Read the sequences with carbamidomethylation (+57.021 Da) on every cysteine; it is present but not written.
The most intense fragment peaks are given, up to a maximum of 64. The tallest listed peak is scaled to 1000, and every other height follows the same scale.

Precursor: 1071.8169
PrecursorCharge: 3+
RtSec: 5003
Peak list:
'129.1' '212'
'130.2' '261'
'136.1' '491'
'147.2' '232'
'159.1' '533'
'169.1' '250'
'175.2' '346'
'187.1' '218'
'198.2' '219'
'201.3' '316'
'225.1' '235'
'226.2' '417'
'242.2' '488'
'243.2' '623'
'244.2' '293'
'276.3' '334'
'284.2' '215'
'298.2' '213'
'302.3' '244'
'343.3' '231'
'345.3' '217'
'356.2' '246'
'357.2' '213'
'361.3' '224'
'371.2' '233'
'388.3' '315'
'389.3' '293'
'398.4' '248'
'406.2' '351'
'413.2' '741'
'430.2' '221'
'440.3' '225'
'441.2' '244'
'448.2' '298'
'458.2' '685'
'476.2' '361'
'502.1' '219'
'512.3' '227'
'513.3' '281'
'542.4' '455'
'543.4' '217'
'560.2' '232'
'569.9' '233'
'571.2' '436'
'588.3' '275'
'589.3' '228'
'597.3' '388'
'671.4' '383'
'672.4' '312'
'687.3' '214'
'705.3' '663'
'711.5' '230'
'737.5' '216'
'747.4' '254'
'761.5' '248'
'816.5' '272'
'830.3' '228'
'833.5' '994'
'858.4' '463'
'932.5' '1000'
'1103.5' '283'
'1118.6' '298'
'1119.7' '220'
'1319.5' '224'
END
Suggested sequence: QNYSLTWNGGWDNGVTTSNWVQYEHTR [0.99]
Molecular formula: C142H197N41O46
Theoretical neutral mass: 3212.4336 Da
Share of listed intensity explained: 42%
Bonds covered: 11 of 26
Precursor neutral mass: 3212.429 Da
Order taken from the database: Q1-N2, S4-V15, T16-N19
Ions assigned:
- y1+, 175.2
- y2+, 276.3
- y3+, 413.2
- y4+, 542.4
- y5+, 705.3
- y6+, 833.5
- y7+, 932.5
- y8+, 1118.6
- y12++, 761.5
- b2+, 243.2
- b3+, 406.2
- b2-H2O+, 225.1
- b3-H2O+, 388.3
- b5-H2O+, 588.3
- b10-H2O+, 1103.5
- y14+++ or y8++, 560.2
- Y immonium, 136.1
- W immonium, 159.1
- y4+ iso1, 543.4
- y8+ iso1, 1119.7

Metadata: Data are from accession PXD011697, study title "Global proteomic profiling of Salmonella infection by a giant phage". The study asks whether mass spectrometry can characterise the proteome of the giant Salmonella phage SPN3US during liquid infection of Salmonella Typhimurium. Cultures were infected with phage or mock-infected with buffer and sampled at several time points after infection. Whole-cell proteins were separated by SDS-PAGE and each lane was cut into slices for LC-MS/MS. Experimental condition: organism: Salmonella enterica serovar Typhimurium; material: cells; medium: M9CA medium with glucose. Digestion of the proteins employed trypsin. The instrument in this experiment was Orbitrap Fusion Lumos. MS2 resolution: low (0.5 m/z tolerance).